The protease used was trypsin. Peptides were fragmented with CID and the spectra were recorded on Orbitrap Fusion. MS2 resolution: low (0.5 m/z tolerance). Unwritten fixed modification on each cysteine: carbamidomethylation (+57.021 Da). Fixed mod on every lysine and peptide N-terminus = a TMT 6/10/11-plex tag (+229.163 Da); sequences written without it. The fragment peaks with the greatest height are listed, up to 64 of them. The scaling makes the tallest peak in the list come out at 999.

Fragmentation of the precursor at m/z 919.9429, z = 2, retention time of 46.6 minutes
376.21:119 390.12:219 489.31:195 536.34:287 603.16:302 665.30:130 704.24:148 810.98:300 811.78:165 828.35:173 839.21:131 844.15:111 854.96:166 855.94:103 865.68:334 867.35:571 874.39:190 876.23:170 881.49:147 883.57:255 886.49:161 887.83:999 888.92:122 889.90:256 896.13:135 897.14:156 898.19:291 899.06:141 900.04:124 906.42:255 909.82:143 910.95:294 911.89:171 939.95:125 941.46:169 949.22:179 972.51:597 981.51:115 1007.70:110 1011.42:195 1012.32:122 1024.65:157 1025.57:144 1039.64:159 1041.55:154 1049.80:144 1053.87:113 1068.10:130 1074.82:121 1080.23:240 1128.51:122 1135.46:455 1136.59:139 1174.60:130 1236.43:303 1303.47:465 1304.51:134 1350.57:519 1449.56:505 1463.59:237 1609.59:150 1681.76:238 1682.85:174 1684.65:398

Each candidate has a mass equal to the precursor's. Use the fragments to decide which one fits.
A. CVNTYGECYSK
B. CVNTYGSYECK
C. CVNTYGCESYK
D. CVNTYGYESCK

The peptide is CVNTYGSYECK (B). Matched b and y fragment ions: 13 for A, 18 for B, 12 for C and 14 for D.

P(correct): 99%
Peak assignments:
376.21  y1
390.12  b1
489.31  b2
536.34  y2
603.16  b3
665.30  y3
704.24  b4
828.35  y4
867.35  b5
906.42  b6-H2O
910.95  p-H2O^2
972.51  y6
1011.42  b7
1012.32  b7 13C
1135.46  y7
1136.59  y7 13C
1174.60  b8
1236.43  y8
1303.47  b9
1304.51  b9 13C
1350.57  y9
1449.56  y10
1463.59  b10